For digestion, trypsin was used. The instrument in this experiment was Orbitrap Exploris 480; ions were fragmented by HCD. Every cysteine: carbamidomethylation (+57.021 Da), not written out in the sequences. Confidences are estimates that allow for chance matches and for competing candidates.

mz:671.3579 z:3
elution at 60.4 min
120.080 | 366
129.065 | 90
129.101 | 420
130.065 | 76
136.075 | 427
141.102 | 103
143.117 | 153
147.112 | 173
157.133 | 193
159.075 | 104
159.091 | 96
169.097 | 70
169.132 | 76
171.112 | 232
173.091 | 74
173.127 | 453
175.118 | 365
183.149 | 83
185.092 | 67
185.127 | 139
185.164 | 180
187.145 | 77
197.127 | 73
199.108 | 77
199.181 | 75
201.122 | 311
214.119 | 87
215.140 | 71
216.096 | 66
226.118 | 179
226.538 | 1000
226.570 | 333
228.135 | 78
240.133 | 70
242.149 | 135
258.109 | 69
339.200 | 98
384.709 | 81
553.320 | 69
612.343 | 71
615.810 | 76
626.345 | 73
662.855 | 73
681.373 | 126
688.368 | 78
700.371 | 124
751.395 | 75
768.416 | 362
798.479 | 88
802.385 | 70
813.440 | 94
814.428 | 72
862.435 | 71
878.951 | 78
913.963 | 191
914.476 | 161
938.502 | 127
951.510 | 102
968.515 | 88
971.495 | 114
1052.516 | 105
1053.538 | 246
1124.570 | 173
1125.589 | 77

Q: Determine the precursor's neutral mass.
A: Computed: 2011.052 Da. Method: (m/z − 1.00728) × 3.

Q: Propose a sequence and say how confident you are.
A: TVSPQLYVAN[Deamidated]GISGAIQHR
Chance of being right: 99%

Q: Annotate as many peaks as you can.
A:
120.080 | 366 [unknown]
129.065 | 90 [unknown]
129.101 | 420 [unknown]
130.065 | 76 [unknown]
136.075 | 427 [imm(Y)]
141.102 | 103 [unknown]
143.117 | 153 [unknown]
147.112 | 173 [unknown]
157.133 | 193 [unknown]
159.075 | 104 [unknown]
159.091 | 96 [unknown]
169.097 | 70 [unknown]
169.132 | 76 [unknown]
171.112 | 232 [unknown]
173.091 | 74 [unknown]
173.127 | 453 [a2]
175.118 | 365 [y1]
183.149 | 83 [unknown]
185.092 | 67 [unknown]
185.127 | 139 [unknown]
185.164 | 180 [unknown]
187.145 | 77 [unknown]
197.127 | 73 [unknown]
199.108 | 77 [unknown]
199.181 | 75 [unknown]
201.122 | 311 [b2]
214.119 | 87 [unknown]
215.140 | 71 [unknown]
216.096 | 66 [int. SGA]
226.118 | 179 [unknown]
226.538 | 1000 [unknown]
226.570 | 333 [unknown]
228.135 | 78 [unknown]
240.133 | 70 [unknown]
242.149 | 135 [int. GAI]
258.109 | 69 [unknown]
339.200 | 98 [int. PQL]
384.709 | 81 [y7++]
553.320 | 69 [y4]
612.343 | 71 [unknown]
615.810 | 76 [unknown]
626.345 | 73 [b6]
662.855 | 73 [unknown]
681.373 | 126 [y6]
688.368 | 78 [unknown]
700.371 | 124 [unknown]
751.395 | 75 [y7-NH3]
768.416 | 362 [y7]
798.479 | 88 [unknown]
802.385 | 70 [unknown]
813.440 | 94 [unknown]
814.428 | 72 [y15++]
862.435 | 71 [unknown]
878.951 | 78 [unknown]
913.963 | 191 [unknown]
914.476 | 161 [unknown]
938.502 | 127 [y9]
951.510 | 102 [unknown]
968.515 | 88 [unknown]
971.495 | 114 [unknown]
1052.516 | 105 [unknown]
1053.538 | 246 [y10]
1124.570 | 173 [y11]
1125.589 | 77 [unknown]